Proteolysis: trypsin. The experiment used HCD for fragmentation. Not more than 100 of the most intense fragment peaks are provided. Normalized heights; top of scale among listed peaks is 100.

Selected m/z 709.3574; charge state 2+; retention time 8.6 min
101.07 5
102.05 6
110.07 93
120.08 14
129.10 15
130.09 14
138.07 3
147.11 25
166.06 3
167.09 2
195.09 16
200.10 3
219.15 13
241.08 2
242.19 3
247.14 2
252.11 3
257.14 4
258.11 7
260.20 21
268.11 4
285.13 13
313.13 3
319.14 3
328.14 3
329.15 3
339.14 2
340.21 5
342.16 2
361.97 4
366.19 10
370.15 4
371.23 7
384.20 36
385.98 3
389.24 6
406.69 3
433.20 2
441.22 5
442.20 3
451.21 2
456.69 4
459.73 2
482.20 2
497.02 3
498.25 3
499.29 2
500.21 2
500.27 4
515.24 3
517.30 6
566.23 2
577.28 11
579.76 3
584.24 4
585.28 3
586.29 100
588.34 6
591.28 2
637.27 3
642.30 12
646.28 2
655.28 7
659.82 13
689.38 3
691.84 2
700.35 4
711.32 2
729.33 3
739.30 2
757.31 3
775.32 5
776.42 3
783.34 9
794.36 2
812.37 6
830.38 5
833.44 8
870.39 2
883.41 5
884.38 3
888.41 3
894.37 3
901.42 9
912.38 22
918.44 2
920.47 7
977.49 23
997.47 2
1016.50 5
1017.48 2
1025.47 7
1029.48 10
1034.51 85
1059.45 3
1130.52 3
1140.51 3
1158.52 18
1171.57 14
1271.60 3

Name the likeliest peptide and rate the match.
VFHGGSGSTAQEIK
Probability correct: 99%

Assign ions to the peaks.
101.07 = imm. Q, 102.05 = imm. E, 110.07 = imm. H, 120.08 = imm. F, 129.10 = y1-18, 130.09 = y1-17, 147.11 = y1, 167.09 = HG-28 internal, 195.09 = HG internal, 200.10 = AQ internal, 219.15 = a2, 242.19 = y2-18, 247.14 = b2, 252.11 = HGG internal, 257.14 = FH-28 internal, 258.11 = QE internal, 260.20 = y2, 285.13 = FH internal, 329.15 = AQE internal, 339.14 = HGGS internal, 342.16 = FHG internal, 366.19 = b3-18, 371.23 = y3-18, 384.20 = b3, 389.24 = y3, 406.69 = b9-18^2, 441.22 = b4, 442.20 = b10-18^2, 451.21 = b10^2, 498.25 = b5, 499.29 = y4-18, 500.27 = y4-17, 515.24 = b11^2, 517.30 = y4, 577.28 = y12-18^2, 579.76 = b12^2, 585.28 = b6, 586.29 = y12^2, 588.34 = y5, 642.30 = b7, 659.82 = y13^2, 689.38 = y6, 700.35 = precursor-18^2, 711.32 = b8-18, 729.33 = b8, 776.42 = y7, 812.37 = b9-18, 830.38 = b9, 833.44 = y8, 883.41 = b10-18, 901.42 = b10, 920.47 = y9, 977.49 = y10, 1016.50 = y11-18, 1017.48 = y11-17, 1029.48 = b11, 1034.51 = y11, 1130.52 = a12, 1140.51 = b12-18, 1158.52 = b12, 1171.57 = y12, 1271.60 = b13

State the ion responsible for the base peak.
The peak at m/z 586.29 comes from y12^2, that is, the last 12 residues (HGGSGSTAQEIK), charge 2+.

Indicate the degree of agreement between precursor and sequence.
Calculation gives m/z 709.3571, hence an error of +0.4 ppm.

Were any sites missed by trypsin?
No.

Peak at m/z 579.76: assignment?
m/z 579.76 corresponds to b12^2, i.e. the first 12 residues (VFHGGSGSTAQE), charge 2+.